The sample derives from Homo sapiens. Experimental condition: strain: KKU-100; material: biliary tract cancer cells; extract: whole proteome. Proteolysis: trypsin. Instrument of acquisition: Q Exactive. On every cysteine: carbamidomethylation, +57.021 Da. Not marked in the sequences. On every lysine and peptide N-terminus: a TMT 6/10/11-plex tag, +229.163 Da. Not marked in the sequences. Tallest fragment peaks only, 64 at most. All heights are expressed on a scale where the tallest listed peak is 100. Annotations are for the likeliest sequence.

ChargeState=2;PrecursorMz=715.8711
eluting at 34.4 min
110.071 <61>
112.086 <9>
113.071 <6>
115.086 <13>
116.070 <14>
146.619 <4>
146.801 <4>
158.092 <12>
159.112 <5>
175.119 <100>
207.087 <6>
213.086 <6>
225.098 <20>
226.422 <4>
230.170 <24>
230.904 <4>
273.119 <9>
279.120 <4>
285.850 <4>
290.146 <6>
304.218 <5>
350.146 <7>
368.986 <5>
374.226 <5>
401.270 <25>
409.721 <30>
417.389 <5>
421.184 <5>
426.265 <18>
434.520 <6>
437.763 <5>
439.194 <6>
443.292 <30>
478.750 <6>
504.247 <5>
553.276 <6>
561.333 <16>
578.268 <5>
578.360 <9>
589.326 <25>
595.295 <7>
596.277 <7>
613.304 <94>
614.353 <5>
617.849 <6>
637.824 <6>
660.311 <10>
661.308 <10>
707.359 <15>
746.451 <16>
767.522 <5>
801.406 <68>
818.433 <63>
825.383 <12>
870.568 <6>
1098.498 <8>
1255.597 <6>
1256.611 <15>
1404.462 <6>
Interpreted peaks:
175.119: y1
290.146: y2
613.304: y5
825.383: y7
443.292: b2
818.433: b5
409.721: b5++
1256.611: b9
158.092: y1-NH3
273.119: y2-NH3
595.295: y5-H2O
596.277: y5-NH3
426.265: b2-NH3
589.326: b3-NH3
801.406: b5-NH3
578.360: a3
707.359: prec-NH3++
207.087: HS-H2O internal
213.086: PD internal
225.098: HS internal
350.146: PDH internal
439.194: DHSV internal
110.071: H immonium
112.086: R-NH3 immonium
230.170: cleaved tag
Candidates:
1. GRYPDHSVDR (prob. 98%)
Molecular formula: C58[13C]4H96N19[15N]O19
Error: +0.8 ppm
Backbone bonds with an ion: 5 of 9
From protein: Scaffold attachment factor B1 (SAFB, Q15424)
Position in protein: 755-764
Taxon: Homo sapiens